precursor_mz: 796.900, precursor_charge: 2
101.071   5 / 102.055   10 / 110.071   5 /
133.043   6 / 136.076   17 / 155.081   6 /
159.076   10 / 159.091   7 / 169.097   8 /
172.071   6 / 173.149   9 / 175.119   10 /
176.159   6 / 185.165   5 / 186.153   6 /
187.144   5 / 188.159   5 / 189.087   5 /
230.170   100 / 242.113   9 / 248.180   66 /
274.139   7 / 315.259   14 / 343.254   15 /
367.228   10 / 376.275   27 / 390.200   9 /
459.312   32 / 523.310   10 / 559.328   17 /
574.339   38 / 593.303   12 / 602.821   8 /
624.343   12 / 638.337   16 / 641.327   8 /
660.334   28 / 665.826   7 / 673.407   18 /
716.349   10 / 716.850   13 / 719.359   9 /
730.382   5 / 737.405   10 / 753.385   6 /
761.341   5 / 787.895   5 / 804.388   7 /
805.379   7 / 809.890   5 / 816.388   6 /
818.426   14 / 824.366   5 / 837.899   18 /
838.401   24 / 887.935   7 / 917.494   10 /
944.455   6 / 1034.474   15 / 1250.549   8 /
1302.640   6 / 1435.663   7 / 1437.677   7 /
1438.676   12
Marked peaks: 274.139 is y3, 1034.474 is y9, 1250.549 is y11, 343.254 is b1, 559.328 is b3, 719.359 is b4, 818.426 is b5, 917.494 is b6, 602.821 is b8^2, 660.334 is b9^2, 159.076 is y2-H2O, 1302.640 is b9-NH3, 315.259 is a1, 787.895 is precursor-H2O^2, 133.043 is C(cam) immonium, 230.170 is cleaved tag
Best candidate: [TMT6plex]-LTDC[Carbamidomethyl]VVMRDPAS
Confidence in the match: 99%
Other contenders: none
Modified residues: a TMT 6/10/11-plex tag on the N-terminus and carbamidomethylation on C4; Molecular formula: C63[13C]4H114N17[15N]O22S2; Theoretical neutral mass: 1591.7901 Da; Explained intensity: 33%; Backbone bonds with an ion: 7 of 11; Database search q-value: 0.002; Protein: Heterogeneous nuclear ribonucleoproteins A2/B1 (Hnrnpa2b1, O88569); Measured neutral mass: 1591.785 Da

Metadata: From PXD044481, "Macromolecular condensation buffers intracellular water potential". The sample originates from Mus musculus. The sample: material: primary lung fibroblasts; tmt channels: control, hypoosmotic, hyperosmotic, low temperature, high temperature (duplicates) mixed in one run. Digestion of the proteins employed trypsin. The instrument was Q Exactive, and the fragmentation method was HCD.